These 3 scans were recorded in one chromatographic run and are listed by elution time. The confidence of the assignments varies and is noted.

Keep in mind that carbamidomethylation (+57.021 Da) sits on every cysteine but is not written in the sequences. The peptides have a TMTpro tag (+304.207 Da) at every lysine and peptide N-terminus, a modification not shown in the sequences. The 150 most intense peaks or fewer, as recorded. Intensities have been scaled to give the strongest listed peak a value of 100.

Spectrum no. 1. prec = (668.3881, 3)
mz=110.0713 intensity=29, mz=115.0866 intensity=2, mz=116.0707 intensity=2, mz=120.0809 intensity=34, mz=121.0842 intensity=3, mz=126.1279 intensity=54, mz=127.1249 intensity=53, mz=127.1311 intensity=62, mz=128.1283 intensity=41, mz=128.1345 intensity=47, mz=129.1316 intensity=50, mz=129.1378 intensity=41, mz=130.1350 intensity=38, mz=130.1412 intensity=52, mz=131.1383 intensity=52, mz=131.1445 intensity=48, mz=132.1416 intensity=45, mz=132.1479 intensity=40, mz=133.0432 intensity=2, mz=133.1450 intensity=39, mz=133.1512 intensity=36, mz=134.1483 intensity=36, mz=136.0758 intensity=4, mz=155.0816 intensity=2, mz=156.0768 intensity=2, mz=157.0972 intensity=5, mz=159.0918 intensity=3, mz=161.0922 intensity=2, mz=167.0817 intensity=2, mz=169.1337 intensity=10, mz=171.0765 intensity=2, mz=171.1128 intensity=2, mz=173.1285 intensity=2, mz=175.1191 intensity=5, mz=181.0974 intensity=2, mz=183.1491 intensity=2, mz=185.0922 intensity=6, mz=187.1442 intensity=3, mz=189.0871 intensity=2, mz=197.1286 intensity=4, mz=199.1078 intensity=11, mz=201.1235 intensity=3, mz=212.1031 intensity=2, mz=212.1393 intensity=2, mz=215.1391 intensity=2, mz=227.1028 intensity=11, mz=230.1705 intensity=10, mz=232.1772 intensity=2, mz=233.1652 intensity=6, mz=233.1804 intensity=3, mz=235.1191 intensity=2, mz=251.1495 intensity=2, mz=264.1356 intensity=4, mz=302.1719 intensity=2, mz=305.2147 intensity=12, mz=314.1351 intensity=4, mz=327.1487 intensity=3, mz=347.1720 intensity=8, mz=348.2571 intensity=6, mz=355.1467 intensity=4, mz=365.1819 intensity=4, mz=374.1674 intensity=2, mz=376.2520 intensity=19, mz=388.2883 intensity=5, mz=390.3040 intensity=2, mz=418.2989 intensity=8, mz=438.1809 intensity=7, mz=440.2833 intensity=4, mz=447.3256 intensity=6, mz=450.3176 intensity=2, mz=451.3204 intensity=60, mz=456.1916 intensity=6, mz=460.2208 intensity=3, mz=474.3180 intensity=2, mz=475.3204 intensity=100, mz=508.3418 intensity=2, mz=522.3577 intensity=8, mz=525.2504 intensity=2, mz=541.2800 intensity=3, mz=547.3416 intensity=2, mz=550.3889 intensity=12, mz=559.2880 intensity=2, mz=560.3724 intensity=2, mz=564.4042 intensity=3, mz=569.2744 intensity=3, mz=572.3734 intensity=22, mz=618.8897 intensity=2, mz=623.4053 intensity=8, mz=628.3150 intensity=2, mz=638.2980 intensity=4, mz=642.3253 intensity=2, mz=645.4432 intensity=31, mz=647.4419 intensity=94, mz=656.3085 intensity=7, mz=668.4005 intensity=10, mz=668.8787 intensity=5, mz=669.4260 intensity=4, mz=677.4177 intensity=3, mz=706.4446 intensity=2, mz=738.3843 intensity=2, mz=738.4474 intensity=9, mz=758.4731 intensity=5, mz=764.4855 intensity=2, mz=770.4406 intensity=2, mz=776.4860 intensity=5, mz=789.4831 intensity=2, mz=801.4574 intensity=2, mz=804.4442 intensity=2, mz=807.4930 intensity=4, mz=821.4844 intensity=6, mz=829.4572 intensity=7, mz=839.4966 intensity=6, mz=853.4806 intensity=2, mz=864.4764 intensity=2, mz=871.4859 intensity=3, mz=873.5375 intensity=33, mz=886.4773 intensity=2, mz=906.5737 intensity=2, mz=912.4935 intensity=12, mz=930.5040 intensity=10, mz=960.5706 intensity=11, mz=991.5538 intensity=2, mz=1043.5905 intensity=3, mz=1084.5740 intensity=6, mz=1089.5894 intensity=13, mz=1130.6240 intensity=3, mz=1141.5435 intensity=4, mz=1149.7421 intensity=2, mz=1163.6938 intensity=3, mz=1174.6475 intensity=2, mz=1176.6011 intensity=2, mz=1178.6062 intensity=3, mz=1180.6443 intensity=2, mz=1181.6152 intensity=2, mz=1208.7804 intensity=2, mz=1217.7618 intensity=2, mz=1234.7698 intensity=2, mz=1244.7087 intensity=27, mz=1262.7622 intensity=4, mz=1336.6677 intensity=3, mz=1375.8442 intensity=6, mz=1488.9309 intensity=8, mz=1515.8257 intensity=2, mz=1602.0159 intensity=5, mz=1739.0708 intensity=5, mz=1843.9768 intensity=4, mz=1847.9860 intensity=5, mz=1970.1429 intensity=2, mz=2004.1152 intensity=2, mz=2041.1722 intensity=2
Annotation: 451.3204: y1+ +K | 550.3889: y2+ +V | 647.4419: y3+ +P | 776.4860: y4+ +E | 873.5375: y5+ +P | 960.5706: y6+ +S | 376.2520: b1+ +A | 475.3204: b2+ +V | 572.3734: b3+ +P | 829.4572: b5+ +PC | 930.5040: b6+ +T | 1043.5905: b7+ +I | 1130.6240: b8+ +S | 758.4731: y4-H2O+ | 912.4935: b6-H2O+ | 348.2571: a1+ | 447.3256: a2+ | 801.4574: a5+ | 157.0972: internal SP-CO | 167.0817: internal SP-H2O | 169.1337: internal VP-CO | 173.1285: internal IS-CO | 185.0922: internal SP | 187.1442: internal TI-CO | 197.1286: internal VP | 199.1078: internal PE-CO | 201.1235: internal IS | 215.1391: internal TI | 227.1028: internal PE | 302.1719: internal TIS | 314.1351: internal SPE | 355.1467: internal PPC | 456.1916: internal PPCT | 569.2744: internal PPCTI | 656.3085: internal PPCTIS | 133.0432: immonium C(cam) | 305.2147: intact tag | 126.1279: tag reporter | 127.1249: tag reporter | 127.1311: tag reporter | 128.1283: tag reporter | 128.1345: tag reporter | 129.1316: tag reporter | 129.1378: tag reporter | 130.1350: tag reporter | 130.1412: tag reporter | 131.1383: tag reporter | 131.1445: tag reporter | 132.1416: tag reporter | 132.1479: tag reporter | 133.1450: tag reporter | 133.1512: tag reporter | 134.1483: tag reporter
Ranked matches:
* AVPPCTISPEPVK (99%)
Calculated mass: 2002.1418 Da
Precursor mass error: +0.3 ppm

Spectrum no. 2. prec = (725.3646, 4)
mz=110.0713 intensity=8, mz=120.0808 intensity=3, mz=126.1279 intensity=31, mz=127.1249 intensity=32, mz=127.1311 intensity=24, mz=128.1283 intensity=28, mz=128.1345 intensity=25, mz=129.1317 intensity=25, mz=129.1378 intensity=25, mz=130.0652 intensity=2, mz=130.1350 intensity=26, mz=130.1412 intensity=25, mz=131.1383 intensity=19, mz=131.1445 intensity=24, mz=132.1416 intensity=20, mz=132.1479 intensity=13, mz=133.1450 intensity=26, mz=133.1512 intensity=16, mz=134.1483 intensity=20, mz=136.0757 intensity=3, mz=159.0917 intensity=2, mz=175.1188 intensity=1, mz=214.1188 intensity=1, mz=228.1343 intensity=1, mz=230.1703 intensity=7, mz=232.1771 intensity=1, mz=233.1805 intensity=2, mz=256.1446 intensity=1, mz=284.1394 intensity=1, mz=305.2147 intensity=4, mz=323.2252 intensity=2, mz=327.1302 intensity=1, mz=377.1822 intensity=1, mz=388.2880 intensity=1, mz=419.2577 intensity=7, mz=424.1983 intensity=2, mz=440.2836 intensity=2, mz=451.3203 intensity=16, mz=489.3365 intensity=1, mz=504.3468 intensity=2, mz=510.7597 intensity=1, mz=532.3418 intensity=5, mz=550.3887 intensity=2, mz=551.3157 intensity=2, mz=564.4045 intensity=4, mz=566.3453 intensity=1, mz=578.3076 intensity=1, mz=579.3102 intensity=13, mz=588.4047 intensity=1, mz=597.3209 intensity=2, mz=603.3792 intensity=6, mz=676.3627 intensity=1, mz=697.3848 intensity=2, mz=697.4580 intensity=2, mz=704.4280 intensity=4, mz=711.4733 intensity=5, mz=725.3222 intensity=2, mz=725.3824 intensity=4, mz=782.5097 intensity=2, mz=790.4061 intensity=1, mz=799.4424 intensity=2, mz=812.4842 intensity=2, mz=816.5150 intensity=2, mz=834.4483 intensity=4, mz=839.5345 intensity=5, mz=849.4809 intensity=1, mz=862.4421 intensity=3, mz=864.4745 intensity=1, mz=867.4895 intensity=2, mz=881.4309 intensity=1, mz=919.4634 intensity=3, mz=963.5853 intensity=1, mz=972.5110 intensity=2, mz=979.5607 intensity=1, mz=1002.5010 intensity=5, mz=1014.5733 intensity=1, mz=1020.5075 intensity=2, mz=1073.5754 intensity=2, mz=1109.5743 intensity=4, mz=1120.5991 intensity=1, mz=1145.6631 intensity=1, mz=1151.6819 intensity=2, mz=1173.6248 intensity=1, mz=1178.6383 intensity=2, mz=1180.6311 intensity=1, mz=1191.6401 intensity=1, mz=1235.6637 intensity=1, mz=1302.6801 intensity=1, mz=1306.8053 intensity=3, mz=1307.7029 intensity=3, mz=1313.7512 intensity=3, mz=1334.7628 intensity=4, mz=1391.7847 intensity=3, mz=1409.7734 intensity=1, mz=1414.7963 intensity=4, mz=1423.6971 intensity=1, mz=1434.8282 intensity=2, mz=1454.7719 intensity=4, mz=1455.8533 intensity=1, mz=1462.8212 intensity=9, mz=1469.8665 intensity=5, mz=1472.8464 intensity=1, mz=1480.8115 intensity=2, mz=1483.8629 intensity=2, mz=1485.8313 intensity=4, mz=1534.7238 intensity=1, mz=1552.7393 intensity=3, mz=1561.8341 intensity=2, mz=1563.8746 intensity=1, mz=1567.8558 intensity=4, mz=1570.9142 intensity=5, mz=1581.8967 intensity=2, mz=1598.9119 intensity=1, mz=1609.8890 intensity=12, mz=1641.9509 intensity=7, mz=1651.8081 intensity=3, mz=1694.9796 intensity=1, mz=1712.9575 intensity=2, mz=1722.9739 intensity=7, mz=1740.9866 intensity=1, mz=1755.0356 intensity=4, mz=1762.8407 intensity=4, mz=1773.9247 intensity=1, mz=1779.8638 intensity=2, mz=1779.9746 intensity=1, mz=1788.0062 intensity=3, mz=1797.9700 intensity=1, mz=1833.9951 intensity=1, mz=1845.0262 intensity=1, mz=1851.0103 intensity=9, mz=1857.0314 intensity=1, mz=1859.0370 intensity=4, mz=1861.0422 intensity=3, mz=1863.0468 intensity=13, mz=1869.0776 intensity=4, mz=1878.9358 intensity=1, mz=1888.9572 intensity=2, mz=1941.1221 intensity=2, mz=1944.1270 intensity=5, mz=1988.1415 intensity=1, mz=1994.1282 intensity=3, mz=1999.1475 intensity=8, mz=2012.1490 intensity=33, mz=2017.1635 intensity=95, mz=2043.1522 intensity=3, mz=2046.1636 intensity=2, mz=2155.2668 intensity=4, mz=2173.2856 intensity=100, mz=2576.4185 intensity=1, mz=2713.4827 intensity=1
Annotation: 451.3203: y1+ +K | 550.3887: y2+ +V | 697.4580: y3+ +F | 812.4842: y4+ +D | 972.5110: y5+ +C | 1109.5743: y6+ +H | 1423.6971: y9+ +NEA | 1552.7393: y10+ +E | 1651.8081: y11+ +V | 1779.8638: y12+ +Q | 1878.9358: y13+ +V | 579.3102: b2+ +Q(-17.03)Y | 676.3627: b3+ +P | 862.4421: b4+ +W | 919.4634: b5+ +G | 1020.5075: b6+ +T | 1534.7238: y10-H2O+ | 1762.8407: y12-NH3+ | 881.4309: y12-H2O++ | 1002.5010: b6-H2O+ | 551.3157: a2+ | 834.4483: a4+ | 110.0713: immonium H | 120.0808: immonium F | 136.0757: immonium Y | 159.0917: immonium W | 305.2147: intact tag | 126.1279: tag reporter | 127.1249: tag reporter | 127.1311: tag reporter | 128.1283: tag reporter | 128.1345: tag reporter | 129.1317: tag reporter | 129.1378: tag reporter | 130.1350: tag reporter | 130.1412: tag reporter | 131.1383: tag reporter | 131.1445: tag reporter | 132.1416: tag reporter | 132.1479: tag reporter | 133.1450: tag reporter | 133.1512: tag reporter | 134.1483: tag reporter
Ranked matches:
* Q(-17.03)YPWGTVQVENEAHCDFVK (75%)

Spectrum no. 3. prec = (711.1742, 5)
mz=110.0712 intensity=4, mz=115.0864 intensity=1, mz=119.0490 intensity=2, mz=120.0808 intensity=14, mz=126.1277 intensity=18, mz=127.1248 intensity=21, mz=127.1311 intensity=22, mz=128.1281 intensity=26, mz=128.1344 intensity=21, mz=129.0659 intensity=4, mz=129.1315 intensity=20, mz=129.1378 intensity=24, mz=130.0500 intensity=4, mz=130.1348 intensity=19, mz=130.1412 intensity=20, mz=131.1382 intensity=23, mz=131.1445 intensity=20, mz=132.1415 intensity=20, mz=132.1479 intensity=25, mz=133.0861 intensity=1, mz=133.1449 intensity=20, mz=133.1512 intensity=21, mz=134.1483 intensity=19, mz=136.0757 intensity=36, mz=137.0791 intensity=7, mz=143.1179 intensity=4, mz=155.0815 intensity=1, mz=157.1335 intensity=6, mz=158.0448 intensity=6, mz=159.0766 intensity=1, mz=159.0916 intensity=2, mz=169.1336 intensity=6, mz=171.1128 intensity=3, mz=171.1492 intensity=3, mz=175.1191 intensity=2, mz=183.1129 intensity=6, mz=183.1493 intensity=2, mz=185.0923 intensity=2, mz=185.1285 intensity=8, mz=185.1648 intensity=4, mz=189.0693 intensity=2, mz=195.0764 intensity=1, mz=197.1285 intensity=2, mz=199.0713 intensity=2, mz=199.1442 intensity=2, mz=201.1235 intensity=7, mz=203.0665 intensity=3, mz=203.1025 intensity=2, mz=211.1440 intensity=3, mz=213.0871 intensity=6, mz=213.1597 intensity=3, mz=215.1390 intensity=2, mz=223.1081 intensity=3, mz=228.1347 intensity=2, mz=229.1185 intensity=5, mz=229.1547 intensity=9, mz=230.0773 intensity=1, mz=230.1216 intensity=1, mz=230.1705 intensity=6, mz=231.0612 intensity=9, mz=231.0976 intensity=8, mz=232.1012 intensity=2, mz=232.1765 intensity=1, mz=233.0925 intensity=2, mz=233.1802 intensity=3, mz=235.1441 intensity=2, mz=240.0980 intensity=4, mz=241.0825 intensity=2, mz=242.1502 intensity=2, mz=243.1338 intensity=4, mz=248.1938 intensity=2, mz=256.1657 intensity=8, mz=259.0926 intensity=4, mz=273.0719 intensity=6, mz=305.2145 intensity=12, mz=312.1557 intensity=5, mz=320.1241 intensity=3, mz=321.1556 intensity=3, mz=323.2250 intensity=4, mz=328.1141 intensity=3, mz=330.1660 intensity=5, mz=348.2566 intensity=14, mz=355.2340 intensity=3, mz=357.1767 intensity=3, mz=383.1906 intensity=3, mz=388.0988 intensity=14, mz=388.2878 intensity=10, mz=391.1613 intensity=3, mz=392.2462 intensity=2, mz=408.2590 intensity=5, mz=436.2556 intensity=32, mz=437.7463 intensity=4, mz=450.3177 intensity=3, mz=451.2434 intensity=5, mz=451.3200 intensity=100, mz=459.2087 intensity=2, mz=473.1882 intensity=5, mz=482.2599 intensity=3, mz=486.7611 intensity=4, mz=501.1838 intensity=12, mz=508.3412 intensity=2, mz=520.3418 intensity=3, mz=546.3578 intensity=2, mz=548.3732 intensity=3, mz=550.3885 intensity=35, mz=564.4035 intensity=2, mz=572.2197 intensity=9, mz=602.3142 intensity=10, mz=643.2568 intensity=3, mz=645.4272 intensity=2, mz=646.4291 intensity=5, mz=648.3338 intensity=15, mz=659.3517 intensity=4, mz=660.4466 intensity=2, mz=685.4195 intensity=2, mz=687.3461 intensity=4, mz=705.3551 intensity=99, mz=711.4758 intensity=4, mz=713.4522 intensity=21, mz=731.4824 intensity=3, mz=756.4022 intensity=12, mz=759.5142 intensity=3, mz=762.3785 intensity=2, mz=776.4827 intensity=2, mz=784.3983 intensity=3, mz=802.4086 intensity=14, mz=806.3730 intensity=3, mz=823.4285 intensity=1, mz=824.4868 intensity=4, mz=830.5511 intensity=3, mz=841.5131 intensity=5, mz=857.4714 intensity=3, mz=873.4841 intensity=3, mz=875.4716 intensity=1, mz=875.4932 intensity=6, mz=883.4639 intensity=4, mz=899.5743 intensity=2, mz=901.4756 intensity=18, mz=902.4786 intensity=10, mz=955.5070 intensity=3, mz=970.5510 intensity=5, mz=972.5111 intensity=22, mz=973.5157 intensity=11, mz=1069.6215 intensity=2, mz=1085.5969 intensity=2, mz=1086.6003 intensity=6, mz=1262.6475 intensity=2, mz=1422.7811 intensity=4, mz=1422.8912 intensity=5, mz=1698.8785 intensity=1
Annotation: 451.3200: y1+ +K | 550.3885: y2+ +V | 713.4522: y3+ +Y | 841.5131: y4+ +Q | 970.5510: y5+ +E | 1069.6215: y6+ +V | 436.2556: b1+ +M | 648.3338: b3+ +PD | 705.3551: b4+ +G | 802.4086: b5+ +P | 901.4756: b6+ +V | 972.5111: b7+ +A | 1085.5969: b8+ +L | 824.4868: y4-NH3+ | 687.3461: b4-H2O+ | 784.3983: b5-H2O+ | 883.4639: b6-H2O+ | 408.2590: a1+ | 873.4841: a6+ | 143.1179: internal VA-CO | 155.0815: internal GP | 157.1335: internal AL-CO | 159.0766: internal SA | 169.1336: internal PV-CO | 171.1128: internal VA | 183.1129: internal VT-H2O | 185.0923: internal PD-CO | 185.1285: internal AL | 185.1648: internal IV-CO | 189.0693: internal MG | 197.1285: internal PV | 201.1235: internal VT | 203.1025: internal TE-CO | 213.0871: internal PD | 213.1597: internal IV | 215.1390: internal LE-CO | 229.1185: internal EV | 231.0976: internal TE | 241.0825: internal EE-H2O | 243.1338: internal LE | 259.0926: internal EE | 312.1557: internal VTE-H2O | 330.1660: internal VTE | 357.1767: internal VEQ | 459.2087: internal LEES | 136.0757: immonium Y | 305.2145: intact tag | 126.1277: tag reporter | 127.1248: tag reporter | 127.1311: tag reporter | 128.1281: tag reporter | 128.1344: tag reporter | 129.1315: tag reporter | 129.1378: tag reporter | 130.1348: tag reporter | 130.1412: tag reporter | 131.1382: tag reporter | 131.1445: tag reporter | 132.1415: tag reporter | 132.1479: tag reporter | 133.1449: tag reporter | 133.1512: tag reporter | 134.1483: tag reporter | 137.0791: immonium Y 13C | 230.1216: internal EV 13C | 232.1012: internal TE 13C | 902.4786: b6+ 13C | 973.5157: b7+ 13C | 1086.6003: b8+ 13C
Ranked matches:
* MPDGPVALEESYSAVMGIVTEVEQYVK selected as M+2 (90%)
Calculated mass: 3548.8280 Da

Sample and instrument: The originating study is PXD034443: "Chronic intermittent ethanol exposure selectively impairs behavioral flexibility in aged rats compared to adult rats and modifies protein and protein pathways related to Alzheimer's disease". The analysed material came from Rattus norvegicus. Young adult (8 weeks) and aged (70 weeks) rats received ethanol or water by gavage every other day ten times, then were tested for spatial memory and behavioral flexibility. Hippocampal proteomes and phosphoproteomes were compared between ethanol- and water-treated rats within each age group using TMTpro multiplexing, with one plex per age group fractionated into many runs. The protein sample was treated with trypsin for digestion. The peptides were measured on Q Exactive HF.